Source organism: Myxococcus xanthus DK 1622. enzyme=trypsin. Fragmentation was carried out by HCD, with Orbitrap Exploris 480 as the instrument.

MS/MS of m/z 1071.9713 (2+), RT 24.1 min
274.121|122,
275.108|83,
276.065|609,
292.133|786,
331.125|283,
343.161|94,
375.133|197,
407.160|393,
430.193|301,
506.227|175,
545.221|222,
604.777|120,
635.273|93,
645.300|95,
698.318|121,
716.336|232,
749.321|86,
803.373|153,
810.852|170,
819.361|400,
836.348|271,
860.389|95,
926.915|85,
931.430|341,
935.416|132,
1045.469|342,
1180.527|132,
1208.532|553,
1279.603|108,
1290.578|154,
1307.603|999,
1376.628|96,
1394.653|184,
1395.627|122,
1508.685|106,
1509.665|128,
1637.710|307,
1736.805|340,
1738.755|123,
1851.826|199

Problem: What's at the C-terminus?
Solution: Leucine or isoleucine, symbol L/I.

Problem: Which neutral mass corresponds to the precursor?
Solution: 2141.928 Da, where the mass equals 2 times (m/z − 1.00728).

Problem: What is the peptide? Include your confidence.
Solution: LYGHSSASGANYVSNEVDC[+57.0215]L (99%)

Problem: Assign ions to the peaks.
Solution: 292.133 (y2) | 407.160 (y3) | 506.227 (y4) | 635.273 (y5) | 749.321 (y6) | 836.348 (y7) | 935.416 (y8) | 645.300 (b6) | 716.336 (b7) | 803.373 (b8) | 860.389 (b9) | 931.430 (b10) | 1045.469 (b11) | 1208.532 (b12) | 604.777 (b12++) | 1307.603 (b13) | 1394.653 (b14) | 1508.685 (b15) | 1637.710 (b16) | 819.361 (b16++) | 1736.805 (b17) | 1851.826 (b18) | 274.121 (y2-H2O) | 698.318 (b7-H2O) | 1290.578 (b13-NH3) | 1376.628 (b14-H2O) | 810.852 (b16-NH3++) | 1279.603 (a13) | 276.065 (internal DC[+57.0215]) | 331.125 (internal SNE) | 343.161 (internal NEV) | 375.133 (internal VDC[+57.0215]) | 430.193 (internal VSNE)

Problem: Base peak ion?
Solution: The peak at m/z 1307.603 is b13: the first 13 residues (LYGHSSASGANYV), charge 1+.